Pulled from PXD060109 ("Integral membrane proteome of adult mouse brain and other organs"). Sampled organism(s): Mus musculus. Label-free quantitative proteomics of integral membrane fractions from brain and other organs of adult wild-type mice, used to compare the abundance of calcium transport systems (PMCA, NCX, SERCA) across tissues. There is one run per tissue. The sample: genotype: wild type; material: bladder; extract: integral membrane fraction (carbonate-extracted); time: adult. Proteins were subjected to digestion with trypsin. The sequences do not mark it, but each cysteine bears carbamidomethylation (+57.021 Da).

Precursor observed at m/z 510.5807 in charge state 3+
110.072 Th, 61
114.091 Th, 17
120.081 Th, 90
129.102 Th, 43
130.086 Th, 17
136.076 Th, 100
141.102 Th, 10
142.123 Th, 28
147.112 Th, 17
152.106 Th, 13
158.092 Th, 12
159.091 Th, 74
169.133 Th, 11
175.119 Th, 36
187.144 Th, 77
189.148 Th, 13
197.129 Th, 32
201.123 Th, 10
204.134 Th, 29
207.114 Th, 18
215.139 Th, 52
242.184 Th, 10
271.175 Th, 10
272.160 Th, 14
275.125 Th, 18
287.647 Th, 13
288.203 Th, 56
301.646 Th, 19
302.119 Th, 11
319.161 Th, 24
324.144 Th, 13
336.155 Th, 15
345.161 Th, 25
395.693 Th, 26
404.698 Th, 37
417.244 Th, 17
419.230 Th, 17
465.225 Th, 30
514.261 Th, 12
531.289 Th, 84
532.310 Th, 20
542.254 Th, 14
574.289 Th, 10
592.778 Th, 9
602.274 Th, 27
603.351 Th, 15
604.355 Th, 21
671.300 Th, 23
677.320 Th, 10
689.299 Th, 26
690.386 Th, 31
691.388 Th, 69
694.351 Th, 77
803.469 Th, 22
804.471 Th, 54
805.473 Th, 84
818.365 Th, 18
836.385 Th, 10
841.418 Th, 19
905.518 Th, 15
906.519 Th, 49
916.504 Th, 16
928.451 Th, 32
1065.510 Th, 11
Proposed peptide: [+27.9949]-IWHHSFYNELR, probability 0.85
Mods: formylation on the N-terminus
Calculated monoisotopic mass: 1528.7211 Da
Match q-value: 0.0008
Stretches of unproven order: I1-H3
Assigned peaks: 175.119 y1, 288.203 y2, 417.244 y3, 531.289 y4, 694.351 y5, 841.418 y6, 928.451 y7, 1065.510 y8, 465.225 b3, 301.646 b4++, 345.161 b5++, 836.385 b6, 158.092 y1-NH3, 271.175 y2-NH3, 514.261 y4-NH3, 677.320 y5-NH3, 592.778 y9-H2O++, 671.300 b5-H2O, 336.155 b5-H2O++, 818.365 b6-H2O, 114.091 a1, 275.125 internal HH, 324.144 internal WH, 110.072 Imm-H, 120.081 Imm-F, 136.076 Imm-Y, 159.091 Imm-W